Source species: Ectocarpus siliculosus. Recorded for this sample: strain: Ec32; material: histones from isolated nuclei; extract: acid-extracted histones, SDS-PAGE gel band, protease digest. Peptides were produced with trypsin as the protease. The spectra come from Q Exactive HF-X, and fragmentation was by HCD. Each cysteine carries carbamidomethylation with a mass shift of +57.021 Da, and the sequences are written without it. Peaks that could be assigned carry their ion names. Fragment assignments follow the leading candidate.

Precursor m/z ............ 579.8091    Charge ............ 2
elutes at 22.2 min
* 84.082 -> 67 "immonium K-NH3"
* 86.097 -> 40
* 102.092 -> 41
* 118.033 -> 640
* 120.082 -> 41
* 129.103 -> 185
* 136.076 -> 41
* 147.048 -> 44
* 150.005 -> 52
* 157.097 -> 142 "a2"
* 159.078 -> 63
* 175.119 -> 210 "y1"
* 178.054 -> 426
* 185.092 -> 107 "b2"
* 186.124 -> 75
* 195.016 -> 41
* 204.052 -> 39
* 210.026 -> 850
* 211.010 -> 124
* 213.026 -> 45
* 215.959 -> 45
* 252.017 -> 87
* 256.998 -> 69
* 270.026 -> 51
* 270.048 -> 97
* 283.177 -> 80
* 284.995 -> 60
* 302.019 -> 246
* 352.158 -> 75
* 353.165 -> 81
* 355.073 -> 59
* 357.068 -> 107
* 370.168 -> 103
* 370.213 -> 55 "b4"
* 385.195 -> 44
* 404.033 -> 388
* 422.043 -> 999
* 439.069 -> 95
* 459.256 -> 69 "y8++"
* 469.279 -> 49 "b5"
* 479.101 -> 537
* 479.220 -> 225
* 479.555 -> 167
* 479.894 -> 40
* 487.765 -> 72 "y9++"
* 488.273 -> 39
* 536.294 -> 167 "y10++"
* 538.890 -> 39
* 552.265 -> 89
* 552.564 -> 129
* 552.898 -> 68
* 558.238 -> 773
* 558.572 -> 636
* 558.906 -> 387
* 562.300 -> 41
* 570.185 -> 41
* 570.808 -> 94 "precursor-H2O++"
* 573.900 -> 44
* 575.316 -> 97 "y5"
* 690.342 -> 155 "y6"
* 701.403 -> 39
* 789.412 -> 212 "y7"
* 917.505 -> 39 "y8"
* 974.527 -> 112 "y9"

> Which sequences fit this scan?
SPGKVDATVER
Confidence: confident, 99%
Other candidates: none close

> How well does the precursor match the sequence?
Computed m/z 579.8093, giving -0.3 ppm error.

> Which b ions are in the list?
b2, b4 and b5.

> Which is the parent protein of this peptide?
6-phosphogluconate dehydrogenase, decarboxylating (Esi_0159_0020, D7FLC9), residues 43 to 53.